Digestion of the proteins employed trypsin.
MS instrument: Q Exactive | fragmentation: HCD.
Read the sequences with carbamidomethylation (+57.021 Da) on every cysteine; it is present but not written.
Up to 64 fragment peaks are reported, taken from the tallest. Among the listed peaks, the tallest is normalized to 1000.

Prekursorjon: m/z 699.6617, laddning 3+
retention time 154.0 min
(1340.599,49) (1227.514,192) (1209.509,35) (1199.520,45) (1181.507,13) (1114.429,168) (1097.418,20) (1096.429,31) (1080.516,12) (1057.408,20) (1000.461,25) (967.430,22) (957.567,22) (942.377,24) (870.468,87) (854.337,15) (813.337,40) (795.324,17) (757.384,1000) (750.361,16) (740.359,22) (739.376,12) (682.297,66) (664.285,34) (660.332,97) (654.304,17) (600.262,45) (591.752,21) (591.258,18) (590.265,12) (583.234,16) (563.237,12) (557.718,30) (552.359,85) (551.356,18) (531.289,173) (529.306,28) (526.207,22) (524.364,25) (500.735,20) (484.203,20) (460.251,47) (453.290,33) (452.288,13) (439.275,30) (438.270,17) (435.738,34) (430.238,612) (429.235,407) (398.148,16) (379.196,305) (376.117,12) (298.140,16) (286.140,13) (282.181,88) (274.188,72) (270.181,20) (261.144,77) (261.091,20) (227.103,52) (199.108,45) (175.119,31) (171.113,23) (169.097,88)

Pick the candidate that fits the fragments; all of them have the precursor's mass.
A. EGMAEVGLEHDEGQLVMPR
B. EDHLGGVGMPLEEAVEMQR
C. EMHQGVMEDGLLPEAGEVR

EMHQGVMEDGLLPEAGEVR, candidate C. Tally of matched b and y ions: 1 for A, 1 for B and 21 for C.

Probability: 0.99
Labelled peaks:
171.113 int GL
175.119 y1
199.108 int PE-CO
227.103 int PE
261.091 b2
274.188 y2
286.140 int DGL
298.140 int PEA
376.117 int MED
379.196 y7^2
398.148 b3
435.738 y8^2
460.251 y4
484.203 int PEAGE
526.207 b4
531.289 y5
557.718 b10^2
583.234 b5
654.304 a6
660.332 y6
664.285 b6-H2O
682.297 b6
739.376 y7-H2O
740.359 y7-NH3
757.384 y7
795.324 b7-H2O
813.337 b7
870.468 y8
942.377 b8
1057.408 b9
1096.429 b10-H2O
1114.429 b10
1199.520 a11
1209.509 b11-H2O
1227.514 b11
1340.599 b12